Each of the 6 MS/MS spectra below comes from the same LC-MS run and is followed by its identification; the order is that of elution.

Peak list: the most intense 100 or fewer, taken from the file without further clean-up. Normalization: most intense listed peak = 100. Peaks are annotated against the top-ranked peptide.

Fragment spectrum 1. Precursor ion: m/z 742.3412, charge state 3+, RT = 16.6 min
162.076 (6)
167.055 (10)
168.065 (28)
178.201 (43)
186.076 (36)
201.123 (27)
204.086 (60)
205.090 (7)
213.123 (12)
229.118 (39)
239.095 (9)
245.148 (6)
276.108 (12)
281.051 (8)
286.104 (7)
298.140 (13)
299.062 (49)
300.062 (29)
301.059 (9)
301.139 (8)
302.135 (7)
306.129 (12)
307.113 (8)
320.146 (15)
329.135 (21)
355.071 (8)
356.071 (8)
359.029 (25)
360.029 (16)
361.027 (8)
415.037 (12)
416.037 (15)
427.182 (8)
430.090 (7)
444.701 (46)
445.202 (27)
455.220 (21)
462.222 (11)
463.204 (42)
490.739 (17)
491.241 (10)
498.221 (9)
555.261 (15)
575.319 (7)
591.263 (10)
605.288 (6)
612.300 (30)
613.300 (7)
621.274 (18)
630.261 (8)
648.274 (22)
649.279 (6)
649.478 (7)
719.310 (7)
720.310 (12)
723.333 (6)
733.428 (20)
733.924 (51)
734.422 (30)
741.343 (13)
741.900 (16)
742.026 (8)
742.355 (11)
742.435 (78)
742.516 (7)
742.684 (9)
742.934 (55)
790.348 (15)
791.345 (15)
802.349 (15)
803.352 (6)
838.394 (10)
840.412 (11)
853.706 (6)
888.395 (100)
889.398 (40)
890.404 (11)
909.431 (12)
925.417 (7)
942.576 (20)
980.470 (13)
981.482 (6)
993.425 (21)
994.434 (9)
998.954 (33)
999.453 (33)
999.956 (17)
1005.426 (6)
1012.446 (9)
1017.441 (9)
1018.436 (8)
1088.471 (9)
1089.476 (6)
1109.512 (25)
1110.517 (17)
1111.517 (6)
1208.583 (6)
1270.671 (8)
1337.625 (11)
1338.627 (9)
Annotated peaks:
* 462.22 = y4
* 591.26 = y5
* 720.31 = y6
* 888.40 = y8
* 444.70 = y8^2+
* 1017.44 = y9
* 1088.47 = y10
* 998.95 = y19^2+
* 229.12 = b2
* 840.41 = b8
* 1208.58 = b12
* 1337.63 = b13
* 201.12 = a2
* 298.14 = EPA internal
* 427.18 = EAPE internal
* 498.22 = PEAAE internal
* 612.30 = PAKDEA internal
* 445.20 = y8^2+ isotope
* 613.30 = PAKDEA internal isotope
* 889.40 = y8 isotope
* 890.40 = y8 2nd isotope
* 999.45 = y19^2+ isotope
* 999.96 = y19^2+ 2nd isotope
* 1018.44 = y9 isotope
* 1089.48 = y10 isotope
* 1338.63 = b13 isotope
Proposed peptides:
1. VEPAKDEAPEAAEPAEEGKEE (very likely, 90%)
Modified residues: none
Backbone bonds with an ion: 8 of 20

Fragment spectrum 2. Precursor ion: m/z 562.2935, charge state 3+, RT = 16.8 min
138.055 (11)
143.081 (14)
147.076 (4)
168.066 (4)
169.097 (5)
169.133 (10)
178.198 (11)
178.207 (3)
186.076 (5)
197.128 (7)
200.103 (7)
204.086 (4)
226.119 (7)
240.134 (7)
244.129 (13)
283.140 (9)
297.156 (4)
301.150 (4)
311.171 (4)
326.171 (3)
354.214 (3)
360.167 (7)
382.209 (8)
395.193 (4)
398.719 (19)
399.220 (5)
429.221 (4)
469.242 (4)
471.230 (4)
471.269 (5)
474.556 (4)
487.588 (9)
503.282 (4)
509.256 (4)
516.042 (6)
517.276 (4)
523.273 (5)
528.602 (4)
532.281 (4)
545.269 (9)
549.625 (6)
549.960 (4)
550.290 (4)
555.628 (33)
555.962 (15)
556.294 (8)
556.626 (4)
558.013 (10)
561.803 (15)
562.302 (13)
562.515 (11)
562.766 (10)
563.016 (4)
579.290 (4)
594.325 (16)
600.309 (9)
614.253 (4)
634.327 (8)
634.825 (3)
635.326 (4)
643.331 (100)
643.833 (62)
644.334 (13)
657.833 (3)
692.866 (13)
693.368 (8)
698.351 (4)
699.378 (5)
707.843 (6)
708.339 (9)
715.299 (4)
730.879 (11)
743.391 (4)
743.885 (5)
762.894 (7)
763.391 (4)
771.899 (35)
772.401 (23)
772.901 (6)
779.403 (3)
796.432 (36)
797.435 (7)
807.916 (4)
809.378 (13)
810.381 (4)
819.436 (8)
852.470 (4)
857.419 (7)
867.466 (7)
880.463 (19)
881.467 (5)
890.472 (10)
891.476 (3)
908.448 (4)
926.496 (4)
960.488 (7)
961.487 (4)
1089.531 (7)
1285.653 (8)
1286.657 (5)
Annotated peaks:
* 360.17 = y3
* 960.49 = y9
* 1089.53 = y10
* 545.27 = y10^2+
* 1285.65 = y12
* 643.33 = y12^2+
* 692.87 = y13^2+
* 743.39 = y14^2+
* 771.90 = y15^2+
* 143.08 = b2
* 200.10 = b3
* 301.15 = b4
* 471.23 = y4-NH3
* 634.33 = y12-H2O^2+
* 762.89 = y15-H2O^2+
* 283.14 = b4-H2O
* 382.21 = b5-H2O
* 326.17 = PVE internal
* 634.83 = y12-H2O^2+ isotope
* 635.33 = y12-H2O^2+ 2nd isotope
* 643.83 = y12^2+ isotope
* 644.33 = y12^2+ 2nd isotope
* 693.37 = y13^2+ isotope
* 763.39 = y15-H2O^2+ isotope
* 772.40 = y15^2+ isotope
* 772.90 = y15^2+ 2nd isotope
* 961.49 = y9 isotope
* 1286.66 = y12 isotope
Proposed peptides:
1. AAGTVPVEGTGEKKHGF (near certain, 99%)
Modified residues: none
Backbone bonds with an ion: 7 of 16

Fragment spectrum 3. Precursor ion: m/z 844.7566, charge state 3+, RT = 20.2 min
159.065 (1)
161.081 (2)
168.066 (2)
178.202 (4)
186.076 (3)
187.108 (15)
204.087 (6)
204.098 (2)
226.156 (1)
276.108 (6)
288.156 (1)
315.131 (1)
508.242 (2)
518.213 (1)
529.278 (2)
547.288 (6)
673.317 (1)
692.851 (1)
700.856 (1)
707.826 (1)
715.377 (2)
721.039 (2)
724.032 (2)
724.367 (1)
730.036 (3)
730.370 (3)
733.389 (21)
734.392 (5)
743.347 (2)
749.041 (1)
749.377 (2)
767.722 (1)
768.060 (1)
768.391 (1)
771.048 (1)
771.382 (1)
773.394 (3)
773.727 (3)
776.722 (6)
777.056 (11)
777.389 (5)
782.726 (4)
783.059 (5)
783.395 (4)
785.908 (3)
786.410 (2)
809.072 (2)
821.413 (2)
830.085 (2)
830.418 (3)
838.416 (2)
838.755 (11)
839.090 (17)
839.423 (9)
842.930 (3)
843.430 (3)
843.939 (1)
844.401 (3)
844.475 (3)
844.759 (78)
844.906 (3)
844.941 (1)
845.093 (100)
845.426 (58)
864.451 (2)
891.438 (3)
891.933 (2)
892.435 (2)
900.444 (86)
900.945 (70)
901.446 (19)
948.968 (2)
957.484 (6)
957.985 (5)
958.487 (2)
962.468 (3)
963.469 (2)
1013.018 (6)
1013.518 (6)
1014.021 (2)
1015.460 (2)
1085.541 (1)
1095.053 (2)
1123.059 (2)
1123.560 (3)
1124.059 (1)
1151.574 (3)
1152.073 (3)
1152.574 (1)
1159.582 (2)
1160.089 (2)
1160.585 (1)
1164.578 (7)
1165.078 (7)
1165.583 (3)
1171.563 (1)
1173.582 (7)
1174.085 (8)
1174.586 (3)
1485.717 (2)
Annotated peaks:
* 187.11 = y2
* 288.16 = y3
* 508.24 = y5
* 733.39 = y7
* 891.44 = b8
* 962.47 = b9
* 700.86 = b13^2+
* 785.91 = b15^2+
* 842.93 = b16^2+
* 900.44 = b17^2+
* 948.97 = b18^2+
* 1013.02 = b19^2+
* 1123.06 = b21^2+
* 1173.58 = b22^2+
* 715.38 = y7-H2O
* 1085.54 = b20-H2O^2+
* 1164.58 = b22-H2O^2+
* 838.76 = p-H2O^3+
* 844.76 = p^3+
* 226.16 = PK internal
* 547.29 = PKYGT internal
* 734.39 = y7 isotope
* 786.41 = b15^2+ isotope
* 839.09 = p-H2O^3+ isotope
* 839.42 = p-H2O^3+ 2nd isotope
* 843.43 = b16^2+ isotope
* 843.94 = b16^2+ 2nd isotope
* 845.09 = p^3+ isotope
* 845.43 = p^3+ 2nd isotope
* 892.44 = b8 isotope
* 900.95 = b17^2+ isotope
* 901.45 = b17^2+ 2nd isotope
* 963.47 = b9 isotope
* 1013.52 = b19^2+ isotope
* 1014.02 = b19^2+ 2nd isotope
* 1123.56 = b21^2+ isotope
* 1124.06 = b21^2+ 2nd isotope
* 1165.08 = b22-H2O^2+ isotope
* 1165.58 = b22-H2O^2+ 2nd isotope
* 1174.09 = b22^2+ isotope
* 1174.59 = b22^2+ 2nd isotope
Proposed peptides:
1. VTREGYANAPGQRAVNDPKYGTPA (near certain, 99%)
Modified residues: none
Backbone bonds with an ion: 10 of 23

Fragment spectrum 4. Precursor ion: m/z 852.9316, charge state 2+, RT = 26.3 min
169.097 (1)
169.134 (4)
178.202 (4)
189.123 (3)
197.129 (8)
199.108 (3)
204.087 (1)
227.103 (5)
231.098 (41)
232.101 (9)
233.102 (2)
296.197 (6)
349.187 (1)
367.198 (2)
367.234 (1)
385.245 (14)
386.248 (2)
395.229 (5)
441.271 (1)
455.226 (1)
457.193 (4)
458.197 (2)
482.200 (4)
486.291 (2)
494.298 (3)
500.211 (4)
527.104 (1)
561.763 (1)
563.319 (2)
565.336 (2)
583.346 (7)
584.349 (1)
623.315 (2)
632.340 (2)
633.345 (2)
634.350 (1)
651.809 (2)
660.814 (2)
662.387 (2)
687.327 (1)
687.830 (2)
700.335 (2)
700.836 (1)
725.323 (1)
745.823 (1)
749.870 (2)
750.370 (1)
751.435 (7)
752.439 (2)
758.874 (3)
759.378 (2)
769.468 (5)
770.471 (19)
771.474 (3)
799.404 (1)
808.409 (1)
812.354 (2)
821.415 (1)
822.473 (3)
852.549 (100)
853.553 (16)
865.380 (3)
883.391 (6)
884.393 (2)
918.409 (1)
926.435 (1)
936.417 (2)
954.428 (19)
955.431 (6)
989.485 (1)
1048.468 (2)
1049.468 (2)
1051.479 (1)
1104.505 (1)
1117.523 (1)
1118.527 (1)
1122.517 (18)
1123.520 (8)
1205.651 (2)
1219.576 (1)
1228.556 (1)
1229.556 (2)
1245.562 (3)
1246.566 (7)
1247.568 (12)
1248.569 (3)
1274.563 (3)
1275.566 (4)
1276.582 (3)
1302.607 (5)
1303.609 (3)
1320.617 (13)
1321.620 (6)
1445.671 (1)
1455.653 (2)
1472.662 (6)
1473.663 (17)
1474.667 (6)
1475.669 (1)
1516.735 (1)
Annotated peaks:
* 189.12 = y2
* 385.25 = y4
* 486.29 = y5
* 583.35 = y6
* 751.44 = y8
* 822.47 = y9
* 1205.65 = y13
* 500.21 = b5
* 725.32 = b7
* 812.35 = b8
* 883.39 = b9
* 954.43 = b10
* 1051.48 = b11
* 1122.52 = b12
* 561.76 = b12^2+
* 1219.58 = b13
* 1320.62 = b14
* 660.81 = b14^2+
* 1516.74 = b16
* 758.87 = b16^2+
* 808.41 = b17^2+
* 367.23 = y4-H2O
* 565.34 = y6-H2O
* 482.20 = b5-H2O
* 865.38 = b9-H2O
* 936.42 = b10-H2O
* 1104.51 = b12-H2O
* 1302.61 = b14-H2O
* 651.81 = b14-H2O^2+
* 700.34 = b15-H2O^2+
* 749.87 = b16-H2O^2+
* 799.40 = b17-H2O^2+
* 926.44 = a10
* 296.20 = PVV internal
* 367.20 = PAPT internal
* 395.23 = PTPV internal
* 455.23 = PQSAA internal
* 494.30 = PTPVV internal
* 563.32 = PAPTPV internal
* 386.25 = y4 isotope
* 584.35 = y6 isotope
* 700.84 = b15-H2O^2+ isotope
* 750.37 = b16-H2O^2+ isotope
* 752.44 = y8 isotope
* 759.38 = b16^2+ isotope
* 884.39 = b9 isotope
* 955.43 = b10 isotope
* 1123.52 = b12 isotope
* 1303.61 = b14-H2O isotope
* 1321.62 = b14 isotope
Proposed peptides:
1. SSHSTPQSAAPAPTPVVA (near certain, 99%)
Modified residues: none
Backbone bonds with an ion: 11 of 17

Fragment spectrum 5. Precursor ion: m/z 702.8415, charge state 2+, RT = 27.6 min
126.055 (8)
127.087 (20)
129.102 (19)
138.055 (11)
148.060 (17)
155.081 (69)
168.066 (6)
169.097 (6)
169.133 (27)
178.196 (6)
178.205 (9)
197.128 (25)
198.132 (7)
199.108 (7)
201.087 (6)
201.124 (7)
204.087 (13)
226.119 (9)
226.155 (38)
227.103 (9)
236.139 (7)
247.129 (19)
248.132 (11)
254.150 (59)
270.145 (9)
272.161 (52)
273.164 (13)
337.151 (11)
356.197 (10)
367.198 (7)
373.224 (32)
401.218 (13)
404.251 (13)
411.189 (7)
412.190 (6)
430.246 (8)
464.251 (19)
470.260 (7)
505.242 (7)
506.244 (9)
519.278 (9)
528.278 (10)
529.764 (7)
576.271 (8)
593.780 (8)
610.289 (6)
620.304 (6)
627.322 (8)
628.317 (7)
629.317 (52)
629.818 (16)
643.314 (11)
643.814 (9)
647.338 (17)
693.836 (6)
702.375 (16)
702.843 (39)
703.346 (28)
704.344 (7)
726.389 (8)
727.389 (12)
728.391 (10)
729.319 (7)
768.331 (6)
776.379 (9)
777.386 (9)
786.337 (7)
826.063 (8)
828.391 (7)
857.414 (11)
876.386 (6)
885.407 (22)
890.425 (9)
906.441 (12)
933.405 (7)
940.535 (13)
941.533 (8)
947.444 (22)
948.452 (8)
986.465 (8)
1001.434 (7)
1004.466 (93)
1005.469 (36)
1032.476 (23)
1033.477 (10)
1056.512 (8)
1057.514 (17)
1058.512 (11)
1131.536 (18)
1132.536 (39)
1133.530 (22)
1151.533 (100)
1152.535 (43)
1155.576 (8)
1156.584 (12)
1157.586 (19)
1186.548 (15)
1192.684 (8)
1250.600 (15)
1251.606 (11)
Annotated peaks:
* 404.25 = y4
* 519.28 = y5
* 647.34 = y7
* 776.38 = y8
* 890.43 = y9
* 947.44 = y10
* 1004.47 = y11
* 1151.53 = y12
* 576.27 = y12^2+
* 1250.60 = y13
* 155.08 = b2
* 254.15 = b3
* 401.22 = b4
* 1001.43 = b11
* 1186.55 = b13
* 593.78 = b13^2+
* 643.31 = b14^2+
* 201.12 = y2-H2O
* 986.47 = y11-H2O
* 236.14 = b3-H2O
* 127.09 = a2
* 226.16 = a3
* 373.22 = a4
* 693.84 = p-H2O^2+
* 702.84 = p^2+
* 169.13 = PV-CO internal
* 197.13 = PV internal
* 198.13 = PV internal isotope
* 643.81 = b14^2+ isotope
* 703.35 = p^2+ isotope
* 948.45 = y10 isotope
* 1005.47 = y11 isotope
* 1152.54 = y12 isotope
* 1251.61 = y13 isotope
Proposed peptides:
1. GPVFGGNEGADKGVT (near certain, 99%)
Modified residues: none
Backbone bonds with an ion: 11 of 14

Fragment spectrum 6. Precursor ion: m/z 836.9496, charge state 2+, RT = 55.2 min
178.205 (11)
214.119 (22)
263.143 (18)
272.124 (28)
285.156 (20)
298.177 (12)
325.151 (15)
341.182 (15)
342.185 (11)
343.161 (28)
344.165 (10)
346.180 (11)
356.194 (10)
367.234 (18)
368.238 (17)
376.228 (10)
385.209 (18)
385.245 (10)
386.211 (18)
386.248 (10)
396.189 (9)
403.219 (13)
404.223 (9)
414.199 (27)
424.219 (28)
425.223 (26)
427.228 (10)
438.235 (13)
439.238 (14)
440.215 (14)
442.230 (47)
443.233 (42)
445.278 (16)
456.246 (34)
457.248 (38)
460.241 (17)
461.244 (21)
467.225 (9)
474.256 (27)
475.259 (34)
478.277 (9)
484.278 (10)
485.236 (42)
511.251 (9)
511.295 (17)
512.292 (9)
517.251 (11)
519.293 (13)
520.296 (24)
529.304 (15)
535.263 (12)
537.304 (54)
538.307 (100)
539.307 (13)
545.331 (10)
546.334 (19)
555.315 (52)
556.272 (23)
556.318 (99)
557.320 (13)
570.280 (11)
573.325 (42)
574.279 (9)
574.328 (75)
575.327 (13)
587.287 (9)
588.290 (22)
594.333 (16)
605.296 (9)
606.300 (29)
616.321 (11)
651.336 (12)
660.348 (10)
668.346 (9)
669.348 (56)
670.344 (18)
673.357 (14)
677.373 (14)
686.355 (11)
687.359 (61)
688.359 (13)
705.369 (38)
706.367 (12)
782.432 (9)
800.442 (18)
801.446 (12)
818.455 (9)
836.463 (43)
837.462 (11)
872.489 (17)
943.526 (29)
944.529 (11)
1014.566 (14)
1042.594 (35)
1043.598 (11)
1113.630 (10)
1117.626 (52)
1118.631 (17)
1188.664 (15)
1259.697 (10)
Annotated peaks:
* 445.28 = y5
* 1117.63 = y11
* 1188.66 = y12
* 1259.70 = y13
* 214.12 = b3
* 285.16 = b4
* 414.20 = b5
* 485.24 = b6
* 556.27 = b7
* 396.19 = b5-H2O
* 467.23 = b6-H2O
* 705.37 = b15-H2O^2+
* 1118.63 = y11 isotope
Proposed peptides:
1. AAAAEAAPTEVFVKAAVG (very likely, 90%)
Modified residues: none
Backbone bonds with an ion: 6 of 17

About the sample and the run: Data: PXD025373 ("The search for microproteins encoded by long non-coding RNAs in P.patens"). Sample origin: Physcomitrium patens. Sample details: material: gametophore; extract: endogenous peptides. Protease treatment was omitted before the peptides were measured. How were the spectra acquired? On Q Exactive HF, using HCD.